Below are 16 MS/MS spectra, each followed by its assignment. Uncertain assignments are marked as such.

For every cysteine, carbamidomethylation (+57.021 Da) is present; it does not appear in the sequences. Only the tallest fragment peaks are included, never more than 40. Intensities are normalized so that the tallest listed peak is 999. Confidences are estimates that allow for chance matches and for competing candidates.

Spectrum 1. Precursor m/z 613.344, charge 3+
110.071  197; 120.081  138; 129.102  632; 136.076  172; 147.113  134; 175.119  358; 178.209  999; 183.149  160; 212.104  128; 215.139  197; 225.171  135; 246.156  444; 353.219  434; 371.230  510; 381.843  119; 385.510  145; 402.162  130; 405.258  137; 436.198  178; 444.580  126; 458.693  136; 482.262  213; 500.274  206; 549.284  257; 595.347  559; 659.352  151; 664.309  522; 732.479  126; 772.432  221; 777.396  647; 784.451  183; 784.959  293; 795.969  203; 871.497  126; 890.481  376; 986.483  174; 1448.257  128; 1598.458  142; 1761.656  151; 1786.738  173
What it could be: no confident match

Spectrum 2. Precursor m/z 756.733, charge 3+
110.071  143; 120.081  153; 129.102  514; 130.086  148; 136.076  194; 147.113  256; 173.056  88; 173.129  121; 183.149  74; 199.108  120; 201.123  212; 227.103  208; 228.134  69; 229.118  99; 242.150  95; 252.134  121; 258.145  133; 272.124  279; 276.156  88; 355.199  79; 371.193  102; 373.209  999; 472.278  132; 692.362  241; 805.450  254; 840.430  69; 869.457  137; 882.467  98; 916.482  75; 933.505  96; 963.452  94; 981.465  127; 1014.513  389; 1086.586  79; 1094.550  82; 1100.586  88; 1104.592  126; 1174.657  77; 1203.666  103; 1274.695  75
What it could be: unassigned

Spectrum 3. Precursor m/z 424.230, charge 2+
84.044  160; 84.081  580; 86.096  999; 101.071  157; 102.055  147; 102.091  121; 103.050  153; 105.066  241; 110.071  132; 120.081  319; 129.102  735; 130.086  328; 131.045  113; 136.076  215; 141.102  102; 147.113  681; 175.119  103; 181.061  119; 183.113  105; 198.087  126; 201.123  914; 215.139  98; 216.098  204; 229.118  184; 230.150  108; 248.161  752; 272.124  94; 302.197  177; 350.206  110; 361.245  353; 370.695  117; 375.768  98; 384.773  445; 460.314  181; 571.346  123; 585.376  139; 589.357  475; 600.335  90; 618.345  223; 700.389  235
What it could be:
  [+42.0106]-SQEVLTK picked at isotope +1 (probable)
Explained peaks: 84.04: immonium E-H2O, 84.08: immonium K-NH3, 86.10: immonium L/I, 101.07: immonium Q, 102.06: a1, 129.10: y1-H2O, 130.09: y1-NH3, 147.11: y1, 201.12: EV-CO internal, 215.14: LT internal, 229.12: EV internal, 230.15: y2-H2O, 248.16: y2, 350.21: y6-H2O^2, 361.25: y3, 460.31: y4, 571.35: y5-H2O, 589.36: y5, 700.39: y6-NH3

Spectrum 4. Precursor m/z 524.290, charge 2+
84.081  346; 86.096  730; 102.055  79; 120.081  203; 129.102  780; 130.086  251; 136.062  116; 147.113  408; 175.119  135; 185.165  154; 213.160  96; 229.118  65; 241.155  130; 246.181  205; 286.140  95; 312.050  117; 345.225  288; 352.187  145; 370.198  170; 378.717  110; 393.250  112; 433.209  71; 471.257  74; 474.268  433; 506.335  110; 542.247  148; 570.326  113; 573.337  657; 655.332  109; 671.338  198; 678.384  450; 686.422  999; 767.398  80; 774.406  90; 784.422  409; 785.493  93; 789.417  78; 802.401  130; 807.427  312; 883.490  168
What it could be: not identified

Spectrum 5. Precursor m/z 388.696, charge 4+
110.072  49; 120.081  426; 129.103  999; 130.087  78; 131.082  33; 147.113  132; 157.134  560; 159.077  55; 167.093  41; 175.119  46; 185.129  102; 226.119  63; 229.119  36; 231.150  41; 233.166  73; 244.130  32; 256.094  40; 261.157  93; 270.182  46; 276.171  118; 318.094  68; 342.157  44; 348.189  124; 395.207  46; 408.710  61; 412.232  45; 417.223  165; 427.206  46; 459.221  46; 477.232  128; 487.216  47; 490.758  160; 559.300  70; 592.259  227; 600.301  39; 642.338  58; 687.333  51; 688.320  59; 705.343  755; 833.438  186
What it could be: no confident match

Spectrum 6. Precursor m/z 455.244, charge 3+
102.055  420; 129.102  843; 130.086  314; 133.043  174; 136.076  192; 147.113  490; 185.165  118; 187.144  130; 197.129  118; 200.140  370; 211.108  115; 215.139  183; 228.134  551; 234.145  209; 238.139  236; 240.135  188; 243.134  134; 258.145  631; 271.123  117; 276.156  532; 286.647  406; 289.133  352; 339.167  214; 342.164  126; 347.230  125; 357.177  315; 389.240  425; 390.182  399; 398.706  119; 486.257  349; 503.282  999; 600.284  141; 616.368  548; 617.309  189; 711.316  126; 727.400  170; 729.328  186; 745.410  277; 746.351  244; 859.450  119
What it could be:
  CKTLNELNLEK picked at isotope +2 (confident)
Explained peaks: 102.06: immonium E, 129.10: y1-H2O, 130.09: y1-NH3, 133.04: a1, 147.11: y1, 187.14: TL-CO internal, 197.13: TL-H2O internal, 200.14: LN-CO internal, 215.14: TL internal, 228.13: LN internal, 243.13: b4-H2O^2, 258.15: y2-H2O, 271.12: b2-H2O, 276.16: y2, 289.13: b2, 339.17: LNE-H2O internal, 357.18: LNE internal, 389.24: y3, 390.18: b3, 600.28: b5-NH3, 616.37: y5, 617.31: b5, 727.40: y6-H2O, 729.33: b6-NH3, 745.41: y6, 746.35: b6

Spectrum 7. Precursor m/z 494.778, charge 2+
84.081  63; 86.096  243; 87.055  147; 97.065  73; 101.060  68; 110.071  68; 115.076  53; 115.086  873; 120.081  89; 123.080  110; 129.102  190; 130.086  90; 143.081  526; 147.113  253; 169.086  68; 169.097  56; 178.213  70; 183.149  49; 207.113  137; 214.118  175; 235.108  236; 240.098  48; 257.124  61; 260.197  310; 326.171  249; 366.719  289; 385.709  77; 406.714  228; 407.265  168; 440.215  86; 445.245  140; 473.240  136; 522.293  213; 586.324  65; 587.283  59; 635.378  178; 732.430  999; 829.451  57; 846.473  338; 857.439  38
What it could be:
  [+42.0106]-VNPLDFLK picked at isotope +1 (probable)
Explained peaks: 84.08: immonium K-NH3, 86.10: immonium L/I, 87.06: immonium N, 120.08: immonium F, 129.10: y1-H2O, 130.09: y1-NH3, 147.11: y1, 260.20: y2, 326.17: PLD internal, 366.72: y6^2, 407.27: y3, 440.22: NPLD internal, 473.24: PLDF internal, 522.29: y4, 586.32: PLDFL internal, 635.38: y5, 732.43: y6, 829.45: y7-NH3, 846.47: y7

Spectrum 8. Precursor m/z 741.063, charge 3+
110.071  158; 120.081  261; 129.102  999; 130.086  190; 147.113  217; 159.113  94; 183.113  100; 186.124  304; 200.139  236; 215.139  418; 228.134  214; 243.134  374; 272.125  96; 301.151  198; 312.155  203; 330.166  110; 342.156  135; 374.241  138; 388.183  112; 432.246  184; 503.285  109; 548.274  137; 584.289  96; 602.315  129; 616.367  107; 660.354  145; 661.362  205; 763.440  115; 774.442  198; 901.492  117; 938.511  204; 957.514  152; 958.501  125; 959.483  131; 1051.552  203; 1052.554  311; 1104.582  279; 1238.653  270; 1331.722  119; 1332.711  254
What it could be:
  GKDSISSTINLFGHFIENLK picked at isotope +1 (probable)
Explained peaks: 110.07: immonium H, 120.08: immonium F, 129.10: y1-H2O, 130.09: y1-NH3, 147.11: y1, 186.12: b2, 301.15: b3, 342.16: FGH internal, 374.24: y3, 388.18: b4, 503.29: y4, 616.37: y5, 763.44: y6, 957.51: y8, 1104.58: y9, 1331.72: y11, 1332.71: y11 M+1

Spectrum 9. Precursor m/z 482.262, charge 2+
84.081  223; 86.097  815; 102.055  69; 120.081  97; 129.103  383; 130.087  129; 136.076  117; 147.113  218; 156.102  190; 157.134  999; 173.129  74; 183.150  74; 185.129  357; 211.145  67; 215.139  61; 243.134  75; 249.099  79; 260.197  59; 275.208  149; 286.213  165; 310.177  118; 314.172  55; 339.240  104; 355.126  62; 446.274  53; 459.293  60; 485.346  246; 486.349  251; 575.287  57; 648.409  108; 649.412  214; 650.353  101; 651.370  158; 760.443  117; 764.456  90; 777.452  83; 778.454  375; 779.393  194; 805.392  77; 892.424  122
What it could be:
  IAFQN[+0.9840]EIK (probable)
  IAFQ[+0.9840]NEIK (unlikely)
Positional isomers that this scan does not fully resolve.
Explained peaks (top candidate): 84.08: immonium K-NH3, 86.10: immonium L/I, 102.06: immonium E, 120.08: immonium F, 129.10: y1-H2O, 130.09: y1-NH3, 147.11: y1, 157.13: a2, 185.13: b2, 215.14: EI-CO internal, 243.13: EI internal, 260.20: y2, 575.29: b5, 779.39: y6

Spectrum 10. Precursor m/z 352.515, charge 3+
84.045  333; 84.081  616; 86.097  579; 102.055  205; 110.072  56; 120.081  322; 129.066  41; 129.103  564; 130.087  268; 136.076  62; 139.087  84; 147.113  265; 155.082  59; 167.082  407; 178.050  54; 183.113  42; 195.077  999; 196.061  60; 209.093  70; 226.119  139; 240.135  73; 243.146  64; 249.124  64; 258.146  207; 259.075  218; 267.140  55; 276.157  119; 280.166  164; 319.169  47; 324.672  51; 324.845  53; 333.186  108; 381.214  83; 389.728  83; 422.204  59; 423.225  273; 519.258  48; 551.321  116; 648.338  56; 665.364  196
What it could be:
  EM[+15.9949]LNKFEK picked at isotope +1 (confident)
Explained peaks: 84.05: immonium E-H2O, 84.08: immonium K-NH3, 86.10: immonium L/I, 102.06: a1, 120.08: immonium F, 129.10: y1-H2O, 130.09: y1-NH3, 147.11: y1, 243.15: NK internal, 258.15: y2-H2O, 259.08: b2-H2O, 276.16: y2, 324.67: y5-NH3^2, 333.19: y5^2, 381.21: y6-NH3^2, 389.73: y6^2, 423.23: y3, 519.26: NKFE internal, 551.32: y4, 648.34: y5-NH3, 665.36: y5

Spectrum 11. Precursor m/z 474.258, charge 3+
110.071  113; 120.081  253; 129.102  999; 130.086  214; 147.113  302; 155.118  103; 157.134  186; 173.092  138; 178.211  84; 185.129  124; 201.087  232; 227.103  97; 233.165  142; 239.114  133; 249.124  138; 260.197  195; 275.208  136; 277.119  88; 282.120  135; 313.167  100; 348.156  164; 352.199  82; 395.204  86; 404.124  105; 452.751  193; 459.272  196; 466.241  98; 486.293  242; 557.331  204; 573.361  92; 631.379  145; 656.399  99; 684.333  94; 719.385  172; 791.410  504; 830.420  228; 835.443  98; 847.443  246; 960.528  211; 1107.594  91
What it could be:
  IAEFIQNQW[+15.9949]KK (confident)
Explained peaks: 120.08: immonium F, 129.10: y1-H2O, 130.09: y1-NH3, 147.11: y1, 157.13: a2, 185.13: b2, 275.21: y2, 348.16: AEF internal, 459.27: y3-H2O, 719.39: y5, 830.42: y6-NH3, 847.44: y6, 960.53: y7, 1107.59: y8

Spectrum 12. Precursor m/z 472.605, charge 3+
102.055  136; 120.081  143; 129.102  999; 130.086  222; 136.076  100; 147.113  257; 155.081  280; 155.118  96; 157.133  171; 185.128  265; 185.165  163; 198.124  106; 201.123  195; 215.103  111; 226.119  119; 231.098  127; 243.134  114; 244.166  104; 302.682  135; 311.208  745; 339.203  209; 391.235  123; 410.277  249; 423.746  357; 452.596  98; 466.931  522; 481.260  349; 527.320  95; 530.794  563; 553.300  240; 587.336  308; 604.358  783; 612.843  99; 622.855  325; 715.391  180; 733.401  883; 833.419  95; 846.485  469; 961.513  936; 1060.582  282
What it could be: unidentified

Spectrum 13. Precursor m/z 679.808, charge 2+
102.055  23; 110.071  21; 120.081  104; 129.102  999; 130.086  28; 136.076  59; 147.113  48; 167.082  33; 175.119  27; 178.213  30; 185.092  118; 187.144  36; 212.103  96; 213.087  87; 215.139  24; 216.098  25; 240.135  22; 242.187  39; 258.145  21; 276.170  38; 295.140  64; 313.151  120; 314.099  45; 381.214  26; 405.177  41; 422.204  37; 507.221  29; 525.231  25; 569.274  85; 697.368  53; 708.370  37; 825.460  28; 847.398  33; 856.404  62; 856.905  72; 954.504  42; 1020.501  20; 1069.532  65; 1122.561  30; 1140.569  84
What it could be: no peptide assigned

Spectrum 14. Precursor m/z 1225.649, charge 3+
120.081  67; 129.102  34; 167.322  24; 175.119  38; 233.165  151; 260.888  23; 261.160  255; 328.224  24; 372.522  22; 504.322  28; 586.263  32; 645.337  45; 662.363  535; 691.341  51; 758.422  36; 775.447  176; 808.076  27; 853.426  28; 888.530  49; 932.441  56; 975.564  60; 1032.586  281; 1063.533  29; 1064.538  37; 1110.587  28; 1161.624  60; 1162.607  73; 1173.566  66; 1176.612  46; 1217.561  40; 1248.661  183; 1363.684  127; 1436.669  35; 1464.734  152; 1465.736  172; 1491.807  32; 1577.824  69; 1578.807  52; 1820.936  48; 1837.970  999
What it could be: unidentified

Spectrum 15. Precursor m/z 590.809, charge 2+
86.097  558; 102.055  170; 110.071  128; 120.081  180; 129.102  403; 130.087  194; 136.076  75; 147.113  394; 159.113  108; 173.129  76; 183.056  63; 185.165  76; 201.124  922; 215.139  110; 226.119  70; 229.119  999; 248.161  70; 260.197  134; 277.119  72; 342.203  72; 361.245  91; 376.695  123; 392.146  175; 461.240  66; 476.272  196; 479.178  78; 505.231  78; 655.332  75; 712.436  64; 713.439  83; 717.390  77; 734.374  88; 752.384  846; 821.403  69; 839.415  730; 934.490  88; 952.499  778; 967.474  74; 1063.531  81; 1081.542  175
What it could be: no peptide assigned

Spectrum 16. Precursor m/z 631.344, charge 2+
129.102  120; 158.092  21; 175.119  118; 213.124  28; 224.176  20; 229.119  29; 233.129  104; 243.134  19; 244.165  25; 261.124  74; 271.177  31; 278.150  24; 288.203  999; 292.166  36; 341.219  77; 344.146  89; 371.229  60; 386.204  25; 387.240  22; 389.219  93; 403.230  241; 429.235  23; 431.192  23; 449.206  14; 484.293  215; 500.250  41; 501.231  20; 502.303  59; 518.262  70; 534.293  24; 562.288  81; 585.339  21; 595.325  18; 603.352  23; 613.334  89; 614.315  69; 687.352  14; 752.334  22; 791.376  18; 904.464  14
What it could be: unassigned

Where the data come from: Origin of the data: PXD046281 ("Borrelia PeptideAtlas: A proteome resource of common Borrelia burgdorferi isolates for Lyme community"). Sample species: Borreliella burgdorferi.